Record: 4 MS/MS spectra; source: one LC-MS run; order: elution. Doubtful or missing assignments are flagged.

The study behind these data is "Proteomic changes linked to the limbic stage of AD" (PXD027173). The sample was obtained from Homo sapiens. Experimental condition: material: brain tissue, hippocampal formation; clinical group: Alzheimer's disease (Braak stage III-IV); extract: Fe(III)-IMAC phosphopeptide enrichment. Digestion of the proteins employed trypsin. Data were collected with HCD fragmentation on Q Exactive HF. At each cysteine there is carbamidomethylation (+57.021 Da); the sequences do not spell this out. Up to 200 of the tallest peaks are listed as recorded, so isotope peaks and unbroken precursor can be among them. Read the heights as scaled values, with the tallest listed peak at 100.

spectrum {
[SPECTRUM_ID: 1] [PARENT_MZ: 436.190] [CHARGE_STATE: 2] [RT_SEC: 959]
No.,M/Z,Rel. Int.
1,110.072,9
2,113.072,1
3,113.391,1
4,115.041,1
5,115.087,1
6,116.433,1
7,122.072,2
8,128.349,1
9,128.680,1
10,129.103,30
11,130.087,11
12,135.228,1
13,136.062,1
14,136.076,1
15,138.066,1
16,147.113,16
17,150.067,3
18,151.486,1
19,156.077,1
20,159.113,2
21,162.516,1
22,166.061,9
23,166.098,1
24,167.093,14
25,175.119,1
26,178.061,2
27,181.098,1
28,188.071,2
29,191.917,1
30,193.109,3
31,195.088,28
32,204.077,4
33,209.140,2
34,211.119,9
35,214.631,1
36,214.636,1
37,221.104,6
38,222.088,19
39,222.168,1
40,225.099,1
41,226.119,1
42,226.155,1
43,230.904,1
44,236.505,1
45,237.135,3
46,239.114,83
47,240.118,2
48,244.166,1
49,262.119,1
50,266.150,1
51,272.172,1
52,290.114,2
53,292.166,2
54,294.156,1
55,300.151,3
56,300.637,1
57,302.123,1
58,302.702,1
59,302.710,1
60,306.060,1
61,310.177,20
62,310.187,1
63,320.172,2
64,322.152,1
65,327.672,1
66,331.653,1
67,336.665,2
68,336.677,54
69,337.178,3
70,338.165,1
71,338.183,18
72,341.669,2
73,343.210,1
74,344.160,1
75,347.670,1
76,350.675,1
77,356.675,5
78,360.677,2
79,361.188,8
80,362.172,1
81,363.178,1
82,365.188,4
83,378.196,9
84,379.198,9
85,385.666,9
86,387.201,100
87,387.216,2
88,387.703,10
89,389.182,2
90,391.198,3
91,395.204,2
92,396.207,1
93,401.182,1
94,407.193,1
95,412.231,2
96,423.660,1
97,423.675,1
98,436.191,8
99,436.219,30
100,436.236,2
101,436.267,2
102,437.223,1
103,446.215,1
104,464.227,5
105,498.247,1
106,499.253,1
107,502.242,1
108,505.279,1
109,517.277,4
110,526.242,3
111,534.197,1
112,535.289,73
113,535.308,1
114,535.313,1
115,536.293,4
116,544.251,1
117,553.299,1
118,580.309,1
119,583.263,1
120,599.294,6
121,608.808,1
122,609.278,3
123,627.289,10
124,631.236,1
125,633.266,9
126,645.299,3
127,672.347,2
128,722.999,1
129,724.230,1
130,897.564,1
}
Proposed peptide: THVGS(+79.97)YK
Chance of being right: 99%
Close rivals: none
Mods: phosphorylation on S5; Molecular formula: C35H55N10O14P; Bonds covered: 6 of 6; Protein's organism: Homo sapiens; Residues whose order the peaks leave open: none
Fragment ions: 110.072 H immonium | 129.103 y1-H2O | 130.087 y1-NH3 | 136.076 Y immonium | 147.113 y1 | 209.140 internal-HV-CO | 211.119 a2 | 221.104 b2-H2O | 237.135 internal-HV | 239.114 b2 | 240.118 b2 iso1 | 292.166 y2-H2O | 294.156 internal-HVG | 310.177 y2 | 310.187 a3 | 320.172 b3-H2O | 336.677 y6-H3PO4^2 | 337.178 y6-H3PO4^2 iso1 | 338.183 b3 | 379.198 y3-H3PO4 | 385.666 y6^2 | 387.201 precursor-H3PO4^2 | 387.703 precursor-H3PO4^2 iso1 | 395.204 b4 | 436.191 precursor^2 | 464.227 b5-H3PO4 | 534.197 y4 | 535.289 y5-H3PO4 | 536.293 y5-H3PO4 iso1 | 627.289 b6-H3PO4 | 633.266 y5 | 672.347 y6-H3PO4

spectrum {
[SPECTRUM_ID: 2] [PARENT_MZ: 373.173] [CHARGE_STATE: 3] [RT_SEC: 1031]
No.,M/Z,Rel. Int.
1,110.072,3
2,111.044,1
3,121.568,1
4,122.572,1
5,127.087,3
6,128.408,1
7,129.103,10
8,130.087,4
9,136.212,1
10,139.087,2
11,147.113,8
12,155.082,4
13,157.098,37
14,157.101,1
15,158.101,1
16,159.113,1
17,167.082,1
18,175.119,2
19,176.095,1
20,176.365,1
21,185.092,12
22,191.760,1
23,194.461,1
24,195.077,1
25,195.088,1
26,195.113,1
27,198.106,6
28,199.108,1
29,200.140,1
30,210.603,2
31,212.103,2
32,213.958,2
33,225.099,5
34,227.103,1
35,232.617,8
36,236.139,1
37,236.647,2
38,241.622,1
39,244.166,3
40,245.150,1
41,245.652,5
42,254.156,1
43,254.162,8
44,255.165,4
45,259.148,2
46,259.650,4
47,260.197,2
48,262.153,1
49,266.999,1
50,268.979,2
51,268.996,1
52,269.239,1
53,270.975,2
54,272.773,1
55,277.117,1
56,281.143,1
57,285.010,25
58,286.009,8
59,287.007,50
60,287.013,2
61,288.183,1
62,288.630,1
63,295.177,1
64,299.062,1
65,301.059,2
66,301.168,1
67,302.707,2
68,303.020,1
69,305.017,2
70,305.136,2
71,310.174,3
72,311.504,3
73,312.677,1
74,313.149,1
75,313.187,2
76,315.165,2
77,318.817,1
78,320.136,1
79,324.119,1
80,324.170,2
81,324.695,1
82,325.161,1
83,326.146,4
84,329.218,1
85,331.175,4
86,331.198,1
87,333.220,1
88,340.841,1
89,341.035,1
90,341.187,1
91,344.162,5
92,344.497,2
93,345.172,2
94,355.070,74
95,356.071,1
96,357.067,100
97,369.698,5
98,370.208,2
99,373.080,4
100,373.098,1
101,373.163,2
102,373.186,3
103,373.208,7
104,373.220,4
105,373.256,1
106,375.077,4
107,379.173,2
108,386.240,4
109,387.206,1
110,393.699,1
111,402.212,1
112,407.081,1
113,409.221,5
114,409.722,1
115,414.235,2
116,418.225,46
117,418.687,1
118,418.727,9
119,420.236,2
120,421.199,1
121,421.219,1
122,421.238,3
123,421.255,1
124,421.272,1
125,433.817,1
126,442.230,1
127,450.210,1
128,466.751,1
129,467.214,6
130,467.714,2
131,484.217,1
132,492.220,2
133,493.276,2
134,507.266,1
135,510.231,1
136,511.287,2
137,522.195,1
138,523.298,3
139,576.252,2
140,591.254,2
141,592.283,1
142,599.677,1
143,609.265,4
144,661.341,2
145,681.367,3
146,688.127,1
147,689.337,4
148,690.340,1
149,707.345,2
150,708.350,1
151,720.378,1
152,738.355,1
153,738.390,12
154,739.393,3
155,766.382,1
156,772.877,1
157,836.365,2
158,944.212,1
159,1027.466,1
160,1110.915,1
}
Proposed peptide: SPPGGTHGS(+79.97)LK
Chance of being right: 95%
Close rivals: none
Mods: phosphorylation on S9; Molecular formula: C44H73N14O18P; Bonds covered: 6 of 10; Protein's organism: Homo sapiens; Residues whose order the peaks leave open: G4-H7, G8-S9
Fragment ions: 110.072 H immonium | 129.103 y1-H2O | 130.087 y1-NH3 | 147.113 y1 | 157.098 a2 | 158.101 a2 iso1 | 167.082 b2-H2O | 185.092 b2 | 212.103 internal-PGG | 260.197 y2 | 262.153 y5-H3PO4^2 | 312.677 y6-H3PO4^2 | 313.149 internal-PGGT | 329.218 y3-H3PO4 | 341.187 y7-H3PO4^2 | 344.162 y10^3 | 344.497 y10^3 iso1 | 369.698 y8-H3PO4^2 | 386.240 y4-H3PO4 | 418.225 y9-H3PO4^2 | 418.687 y8^2 | 418.727 y9-H3PO4^2 iso1 | 450.210 internal-PGGTH | 466.751 y10-H3PO4^2 | 467.214 y9^2 | 467.714 y9^2 iso1 | 484.217 y4 | 523.298 y5-H3PO4 | 681.367 y7-H3PO4 | 738.390 y8-H3PO4 | 739.393 y8-H3PO4 iso1 | 836.365 y8

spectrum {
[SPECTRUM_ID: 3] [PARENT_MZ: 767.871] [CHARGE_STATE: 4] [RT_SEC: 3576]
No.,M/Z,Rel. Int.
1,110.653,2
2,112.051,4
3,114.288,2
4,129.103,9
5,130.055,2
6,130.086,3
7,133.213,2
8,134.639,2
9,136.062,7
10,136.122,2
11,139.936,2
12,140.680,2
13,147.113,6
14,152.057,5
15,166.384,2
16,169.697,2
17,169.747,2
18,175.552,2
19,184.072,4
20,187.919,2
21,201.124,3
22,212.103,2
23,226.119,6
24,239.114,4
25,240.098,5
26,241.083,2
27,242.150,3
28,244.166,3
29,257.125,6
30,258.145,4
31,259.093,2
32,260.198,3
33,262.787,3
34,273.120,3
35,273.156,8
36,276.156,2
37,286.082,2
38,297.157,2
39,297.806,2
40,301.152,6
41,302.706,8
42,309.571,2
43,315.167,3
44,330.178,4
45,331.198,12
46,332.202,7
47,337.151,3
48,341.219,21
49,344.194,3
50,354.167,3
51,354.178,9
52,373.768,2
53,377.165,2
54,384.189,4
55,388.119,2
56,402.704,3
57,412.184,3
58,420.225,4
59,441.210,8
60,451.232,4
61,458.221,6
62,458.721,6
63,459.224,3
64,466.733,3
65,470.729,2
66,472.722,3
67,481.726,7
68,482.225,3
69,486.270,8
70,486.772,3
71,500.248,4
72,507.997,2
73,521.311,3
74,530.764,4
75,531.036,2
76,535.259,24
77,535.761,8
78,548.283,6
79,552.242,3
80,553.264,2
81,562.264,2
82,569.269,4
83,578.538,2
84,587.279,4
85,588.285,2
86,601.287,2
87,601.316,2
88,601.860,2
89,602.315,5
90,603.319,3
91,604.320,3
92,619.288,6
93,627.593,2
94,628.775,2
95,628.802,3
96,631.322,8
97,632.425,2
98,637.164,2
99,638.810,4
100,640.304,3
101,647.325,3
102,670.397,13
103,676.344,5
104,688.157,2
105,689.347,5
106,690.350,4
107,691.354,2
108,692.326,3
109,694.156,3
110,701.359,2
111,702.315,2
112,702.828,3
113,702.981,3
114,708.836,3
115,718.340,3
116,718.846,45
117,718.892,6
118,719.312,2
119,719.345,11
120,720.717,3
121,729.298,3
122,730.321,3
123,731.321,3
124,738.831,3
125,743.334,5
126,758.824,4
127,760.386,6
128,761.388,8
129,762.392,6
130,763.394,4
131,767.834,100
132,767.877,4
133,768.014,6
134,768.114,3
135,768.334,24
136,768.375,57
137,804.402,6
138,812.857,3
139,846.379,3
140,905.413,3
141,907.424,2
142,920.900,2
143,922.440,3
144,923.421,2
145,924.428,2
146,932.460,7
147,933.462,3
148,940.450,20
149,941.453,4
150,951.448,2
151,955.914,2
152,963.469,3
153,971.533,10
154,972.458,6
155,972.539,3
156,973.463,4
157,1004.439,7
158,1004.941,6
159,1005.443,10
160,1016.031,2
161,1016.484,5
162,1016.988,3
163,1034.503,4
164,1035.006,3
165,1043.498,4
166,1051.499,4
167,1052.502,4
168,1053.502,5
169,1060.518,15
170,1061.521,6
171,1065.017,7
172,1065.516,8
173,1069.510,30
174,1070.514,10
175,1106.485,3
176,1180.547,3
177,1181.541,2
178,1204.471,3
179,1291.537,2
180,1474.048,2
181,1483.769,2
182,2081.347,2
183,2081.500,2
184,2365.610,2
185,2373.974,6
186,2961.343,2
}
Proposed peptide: GSGVAQSPQQPPPQQQQQQPPQQPT(+79.97)PPK
Chance of being right: 90%
Close rivals: none
Mods: phosphorylation on T25; Molecular formula: C128H203N40O46P; Bonds covered: 11 of 27; Protein's organism: Homo sapiens; Residues whose order the peaks leave open: G1-V4, A5-Q6, P8-Q10, P12-Q19, P21-Q23, P24-T25
Fragment ions: 129.103 y1-H2O | 130.086 y1-NH3 | 147.113 y1 | 184.072 b3-H2O | 226.119 internal-PQ | 244.166 y2 | 257.125 internal-QQ | 273.156 a4 | 301.152 b4 | 315.167 internal-SGVA | 341.219 y3 | 354.178 b5-H2O | 384.189 internal-AQSP | 420.225 internal-QPPP | 441.210 internal-QSPQ | 451.232 internal-PQQP | 486.270 y9-H3PO4^2 | 486.772 y9-H3PO4^2 iso1 | 500.248 b6 | 521.311 y5-H3PO4 | 535.259 y9^2 | 535.761 y9^2 iso1 | 548.283 internal-PQQPP | 569.269 b7-H2O | 587.279 b7 | 588.285 b7 iso1 | 619.288 y5 | 676.344 internal-PPPQQQ | 718.340 y12-H2O^2 | 729.298 internal-PPQQPT(+79.97) | 730.321 y6-NH3 | 767.877 precursor^4 | 922.440 b10-H2O | 923.421 b10-NH3 | 924.428 b10-NH3 iso1 | 940.450 b10 | 941.453 b10 iso1 | 971.533 y9-H3PO4 | 972.458 y8 | 972.539 y9-H3PO4 iso1 | 973.463 y8 iso1 | 1016.031 y18-H3PO4^2 | 1016.484 y17^2 | 1016.988 y17^2 iso1 | 1051.499 y9-H2O | 1052.502 y9-H2O iso1 | 1053.502 y9-H2O iso2 | 1065.017 y18^2 | 1065.516 y18^2 iso1 | 1069.510 y9 | 1070.514 y9 iso1 | 1180.547 y10-NH3 | 1181.541 y10-NH3 iso1 | 1483.769 y13-H3PO4

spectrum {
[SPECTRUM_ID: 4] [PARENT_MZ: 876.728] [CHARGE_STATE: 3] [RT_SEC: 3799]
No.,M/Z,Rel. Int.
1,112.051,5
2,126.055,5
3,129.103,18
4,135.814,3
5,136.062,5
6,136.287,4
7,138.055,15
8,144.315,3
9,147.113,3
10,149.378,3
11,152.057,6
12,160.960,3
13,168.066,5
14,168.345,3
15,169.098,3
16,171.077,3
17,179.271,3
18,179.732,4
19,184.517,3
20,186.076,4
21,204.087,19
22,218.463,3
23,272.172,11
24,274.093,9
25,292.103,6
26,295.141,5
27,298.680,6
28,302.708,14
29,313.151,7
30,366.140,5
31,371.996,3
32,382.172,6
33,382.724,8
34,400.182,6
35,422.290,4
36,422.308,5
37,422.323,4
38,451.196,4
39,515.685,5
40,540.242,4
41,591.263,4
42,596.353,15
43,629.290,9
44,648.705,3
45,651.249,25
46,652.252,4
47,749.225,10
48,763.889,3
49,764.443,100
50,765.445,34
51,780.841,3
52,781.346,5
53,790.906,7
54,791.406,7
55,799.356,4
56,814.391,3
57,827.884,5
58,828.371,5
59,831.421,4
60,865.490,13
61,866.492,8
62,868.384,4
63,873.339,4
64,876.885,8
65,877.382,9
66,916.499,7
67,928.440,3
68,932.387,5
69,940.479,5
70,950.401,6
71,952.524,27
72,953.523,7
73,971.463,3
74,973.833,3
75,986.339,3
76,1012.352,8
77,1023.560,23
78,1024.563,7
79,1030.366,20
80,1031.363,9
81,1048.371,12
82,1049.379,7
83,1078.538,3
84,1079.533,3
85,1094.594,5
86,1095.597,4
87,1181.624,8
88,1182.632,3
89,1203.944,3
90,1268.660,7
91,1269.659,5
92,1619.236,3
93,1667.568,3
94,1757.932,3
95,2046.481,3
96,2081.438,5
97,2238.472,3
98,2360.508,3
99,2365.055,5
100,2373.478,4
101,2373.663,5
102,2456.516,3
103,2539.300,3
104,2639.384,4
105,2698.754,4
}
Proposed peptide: NHDS(+79.97)SQPTTPSQSSAASTPAPNLPR
Chance of being right: 55%
Close rivals: NHDSS(+79.97)QPTTPSQSSAASTPAPNLPR (35%)
The site of the modification is ambiguous.
Protein's organism: Homo sapiens
Fragment ions (first sequence): 169.098 internal-PA | 272.172 y2 | 295.141 internal-SQP-H2O | 298.680 y5^2 | 313.151 internal-SQP | 382.724 y7^2 | 400.182 internal-PSQS | 515.685 b9-H2O^2 | 596.353 y5 | 651.249 b6-H3PO4 | 652.252 b6-H3PO4 iso1 | 749.225 b6 | 764.443 y7 | 765.445 y7 iso1 | 790.906 y16^2 | 791.406 y16^2 iso1 | 865.490 y8 | 866.492 y8 iso1 | 873.339 b17-H2O^2 | 940.479 y19^2 | 950.401 b9-H3PO4 | 952.524 y9 | 953.523 y9 iso1 | 1023.560 y10 | 1024.563 y10 iso1 | 1030.366 b9-H2O | 1031.363 b9-H2O iso1 | 1048.371 b9 | 1049.379 b9 iso1 | 1094.594 y11 | 1095.597 y11 iso1 | 1181.624 y12 | 1182.632 y12 iso1 | 1268.660 y13 | 1269.659 y13 iso1